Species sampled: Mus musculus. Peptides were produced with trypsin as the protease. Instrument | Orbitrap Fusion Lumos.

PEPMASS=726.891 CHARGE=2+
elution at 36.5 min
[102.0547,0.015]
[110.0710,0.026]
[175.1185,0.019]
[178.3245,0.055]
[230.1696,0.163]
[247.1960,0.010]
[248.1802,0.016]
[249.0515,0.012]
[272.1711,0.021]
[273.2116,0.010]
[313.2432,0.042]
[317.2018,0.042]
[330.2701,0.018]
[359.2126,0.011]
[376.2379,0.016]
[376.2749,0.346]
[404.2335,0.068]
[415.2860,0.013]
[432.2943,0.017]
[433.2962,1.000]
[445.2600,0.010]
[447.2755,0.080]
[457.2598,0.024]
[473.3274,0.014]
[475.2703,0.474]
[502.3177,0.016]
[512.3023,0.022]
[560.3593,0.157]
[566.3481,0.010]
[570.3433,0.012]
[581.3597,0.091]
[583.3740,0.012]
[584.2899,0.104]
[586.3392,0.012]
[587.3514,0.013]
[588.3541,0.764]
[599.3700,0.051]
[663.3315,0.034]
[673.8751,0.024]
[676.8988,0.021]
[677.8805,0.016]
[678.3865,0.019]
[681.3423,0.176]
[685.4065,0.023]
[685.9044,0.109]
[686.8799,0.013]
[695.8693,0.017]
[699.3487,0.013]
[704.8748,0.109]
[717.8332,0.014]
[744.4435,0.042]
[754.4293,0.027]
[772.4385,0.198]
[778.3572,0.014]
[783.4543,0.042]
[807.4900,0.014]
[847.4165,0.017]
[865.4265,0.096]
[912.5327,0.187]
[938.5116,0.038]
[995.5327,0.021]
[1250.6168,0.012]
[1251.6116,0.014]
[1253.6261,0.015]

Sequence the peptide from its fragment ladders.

At charge 2+, a precursor m/z of 726.891 gives a neutral mass of 1451.767 Da.

The y ladder begins at 19.018 (water plus a proton) and is read from the C-terminus:
y1 376.2749: +357.2571 = K(+229.16)
y2 433.2962: +57.0213 = G
y3 584.2899: +150.9937 = C(+47.98)
y4 681.3423: +97.0524 = P
y6 865.4265: +184.0842 = a gap that could be P + S
What is left from the last y ion to MH+: 587.35 = an unresolved gap

Reading from the N-terminal end, the b series starts at a proton (1.007):
b1 317.2018: +316.1945 = S with the terminal +229.16
b2 404.2335: +87.0317 = S
b3 475.2703: +71.0368 = A
b4 588.3541: +113.0838 = L/I
b5 685.4065: +97.0524 = P
b6 772.4385: +87.0320 = S

The matching sequence is (tmt)-SSAIPSPC(triox)GK(tmt), which has a calculated mass of 1451.770 Da. Caveat: nothing in these steps tells L from I.

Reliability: 0.90
What each peak is:
* 230.1696 = cleaved tag
* 249.0515 = int PC(triox)
* 317.2018 = b1
* 376.2379 = a2
* 376.2749 = y1
* 404.2335 = b2
* 415.2860 = y2-H2O
* 433.2962 = y2
* 447.2755 = a3
* 457.2598 = b3-H2O
* 475.2703 = b3
* 560.3593 = a4
* 570.3433 = b4-H2O
* 584.2899 = y3
* 588.3541 = b4
* 663.3315 = y4-H2O
* 681.3423 = y4
* 685.4065 = b5
* 744.4435 = a6
* 754.4293 = b6-H2O
* 772.4385 = b6
* 847.4165 = y6-H2O
* 865.4265 = y6